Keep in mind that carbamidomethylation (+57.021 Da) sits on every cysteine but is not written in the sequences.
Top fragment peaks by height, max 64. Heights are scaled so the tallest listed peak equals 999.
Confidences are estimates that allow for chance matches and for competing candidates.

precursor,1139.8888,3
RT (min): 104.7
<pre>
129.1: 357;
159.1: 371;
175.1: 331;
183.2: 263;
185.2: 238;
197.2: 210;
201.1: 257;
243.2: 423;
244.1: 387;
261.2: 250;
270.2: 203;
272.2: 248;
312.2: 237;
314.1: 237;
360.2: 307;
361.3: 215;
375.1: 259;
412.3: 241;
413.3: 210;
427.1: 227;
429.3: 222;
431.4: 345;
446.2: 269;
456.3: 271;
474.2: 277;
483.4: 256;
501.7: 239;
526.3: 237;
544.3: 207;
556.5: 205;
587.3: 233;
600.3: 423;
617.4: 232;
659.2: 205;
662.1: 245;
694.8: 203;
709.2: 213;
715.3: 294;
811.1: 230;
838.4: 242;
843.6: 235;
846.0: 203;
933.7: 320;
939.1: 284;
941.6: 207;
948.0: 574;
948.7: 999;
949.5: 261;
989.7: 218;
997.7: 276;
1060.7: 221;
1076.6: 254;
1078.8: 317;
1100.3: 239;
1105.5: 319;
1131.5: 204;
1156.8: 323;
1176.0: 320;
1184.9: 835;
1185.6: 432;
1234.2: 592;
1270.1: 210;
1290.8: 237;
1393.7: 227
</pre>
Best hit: LEADDMYLVGTSEVPLAGYHADEILDLSAGPR - 99%
Modified residues: none; Calculated mass: 3416.6446 Da; Error: -0.0 ppm; Share of listed intensity explained: 36%; Backbone bonds with an ion: 17 of 31; From protein: Serine--tRNA ligase (serS, A0R638); Residues: 216-247; Organism: Mycolicibacterium smegmatis; Precursor neutral mass: 3416.645 Da; Residues whose order the peaks leave open: L1-E2, M6-Y7, G10-T11, S12-E13, P15-Y19, H20-A21, D22-E23, L27-G30
Fragment assignments: 175.1 (y1), 243.2 (b2), 272.2 (y2), 312.2 (y3-NH3), 314.1 (b3), 429.3 (b4), 544.3 (b5), 600.3 (y6), 715.3 (y7), 838.4 (b7), 939.1 (y18-H2O^2), 941.6 (y9), 948.0 (y18^2), 997.7 (y19^2), 1105.5 (y21^2), 1184.9 (y23^2), 1185.6 (y11), 1234.2 (y24^2), 1290.8 (y25^2), 1393.7 (y13)

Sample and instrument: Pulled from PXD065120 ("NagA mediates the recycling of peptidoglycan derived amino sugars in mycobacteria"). This one is from Mycolicibacterium smegmatis. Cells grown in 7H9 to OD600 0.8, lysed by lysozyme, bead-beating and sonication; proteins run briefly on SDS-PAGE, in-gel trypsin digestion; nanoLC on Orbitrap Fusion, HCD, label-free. Digestion: trypsin. Which instrument? Orbitrap Fusion. The fragment scans are low resolution (about ±0.5 m/z).